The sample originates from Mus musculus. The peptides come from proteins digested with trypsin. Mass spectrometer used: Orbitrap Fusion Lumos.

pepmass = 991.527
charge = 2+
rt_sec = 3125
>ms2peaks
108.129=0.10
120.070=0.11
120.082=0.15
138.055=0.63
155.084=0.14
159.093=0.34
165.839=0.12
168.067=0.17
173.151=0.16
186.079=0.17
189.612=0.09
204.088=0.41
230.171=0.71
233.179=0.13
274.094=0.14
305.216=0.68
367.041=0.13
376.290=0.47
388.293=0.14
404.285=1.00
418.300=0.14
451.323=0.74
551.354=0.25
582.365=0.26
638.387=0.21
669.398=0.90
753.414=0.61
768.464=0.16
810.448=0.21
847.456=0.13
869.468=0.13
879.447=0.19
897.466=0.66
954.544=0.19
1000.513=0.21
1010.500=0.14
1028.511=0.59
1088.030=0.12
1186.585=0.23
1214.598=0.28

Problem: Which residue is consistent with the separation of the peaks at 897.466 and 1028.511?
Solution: The spacing of 131.045 matches methionine (M), whose residue mass is 131.040.

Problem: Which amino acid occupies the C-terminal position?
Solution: K (lysine).

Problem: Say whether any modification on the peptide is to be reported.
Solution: Affirmative: a TMTpro tag on the N-terminus and a TMTpro tag on K12.

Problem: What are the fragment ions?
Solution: b1 at 404.285, y3 at 669.398, y1 at 451.323, cleaved tag at 305.216, b6 at 897.466, b4 at 753.414, b7 at 1028.511, a1 at 376.290, immonium W at 159.093, b8 at 1214.598, y2 at 582.365, b2 at 551.354, a7 at 1000.513, b3 at 638.387, y5 at 954.544, y4 at 768.464, immonium F at 120.082, b7-H2O at 1010.500, a6 at 869.468

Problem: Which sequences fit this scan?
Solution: (tmtpro)-VFSDGSMWVSMK(tmtpro), probability 99%